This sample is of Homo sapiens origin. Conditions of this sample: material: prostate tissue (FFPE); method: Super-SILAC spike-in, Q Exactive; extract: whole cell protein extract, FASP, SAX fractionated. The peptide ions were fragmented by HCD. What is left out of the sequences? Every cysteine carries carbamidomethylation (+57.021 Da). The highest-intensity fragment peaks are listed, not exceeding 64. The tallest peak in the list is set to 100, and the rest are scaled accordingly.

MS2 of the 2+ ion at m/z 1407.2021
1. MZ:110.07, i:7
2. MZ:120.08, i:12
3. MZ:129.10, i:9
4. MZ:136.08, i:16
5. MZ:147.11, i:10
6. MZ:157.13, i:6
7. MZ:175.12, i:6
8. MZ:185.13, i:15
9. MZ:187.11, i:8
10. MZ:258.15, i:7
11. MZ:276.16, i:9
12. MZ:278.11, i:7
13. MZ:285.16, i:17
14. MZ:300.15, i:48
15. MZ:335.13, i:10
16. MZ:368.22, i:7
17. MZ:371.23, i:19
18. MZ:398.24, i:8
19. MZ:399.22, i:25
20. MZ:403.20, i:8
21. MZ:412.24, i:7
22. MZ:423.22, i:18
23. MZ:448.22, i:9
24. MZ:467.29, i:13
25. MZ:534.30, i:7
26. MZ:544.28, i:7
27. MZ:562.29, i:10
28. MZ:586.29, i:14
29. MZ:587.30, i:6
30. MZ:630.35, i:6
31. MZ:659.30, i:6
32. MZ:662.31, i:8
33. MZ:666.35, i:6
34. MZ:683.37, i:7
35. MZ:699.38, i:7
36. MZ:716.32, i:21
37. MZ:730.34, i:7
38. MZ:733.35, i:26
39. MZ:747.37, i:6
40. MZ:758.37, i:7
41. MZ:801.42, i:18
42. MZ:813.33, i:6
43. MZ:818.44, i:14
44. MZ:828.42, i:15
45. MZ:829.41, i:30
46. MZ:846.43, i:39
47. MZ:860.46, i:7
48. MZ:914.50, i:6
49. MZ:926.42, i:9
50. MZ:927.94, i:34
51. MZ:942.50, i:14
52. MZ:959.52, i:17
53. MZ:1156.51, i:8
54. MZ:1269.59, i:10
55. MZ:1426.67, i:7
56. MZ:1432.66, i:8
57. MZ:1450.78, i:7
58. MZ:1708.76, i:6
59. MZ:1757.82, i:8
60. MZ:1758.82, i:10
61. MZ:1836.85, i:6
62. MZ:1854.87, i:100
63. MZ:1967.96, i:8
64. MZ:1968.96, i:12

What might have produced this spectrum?
ALDVYNGLLPPYASCHLTELYFEK - 99%

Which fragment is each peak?
147.11	y(1)
276.16	y(2)
423.22	y(3)
586.29	y(4)
699.38	y(5)
1426.67	y(11)
1757.82	y(14)
1854.87	y(15)
927.94	y(15)++
1967.96	y(16)
185.13	b(2)
300.15	b(3)
399.22	b(4)
562.29	b(5)
733.35	b(7)
846.43	b(8)
959.52	b(9)
129.10	y(1)-H2O
258.15	y(2)-H2O
1836.85	y(15)-H2O
544.28	b(5)-H2O
659.30	b(6)-NH3
716.32	b(7)-NH3
829.41	b(8)-NH3
942.50	b(9)-NH3
1968.96	b(18)-NH3
157.13	a(2)
371.23	a(4)
534.30	a(5)
818.44	a(8)
278.11	YN internal
285.16	NGL internal
335.13	YNG internal
398.24	NGLL internal
448.22	YNGL internal
110.07	Imm-H
120.08	Imm-F
136.08	Imm-Y
1758.82	y(14) isotope

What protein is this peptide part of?
Prostatic acid phosphatase (ACP3, P15309), residues 299 to 322.

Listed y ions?
y1, y2, y3, y4, y5, y11, y14, y15 and y16.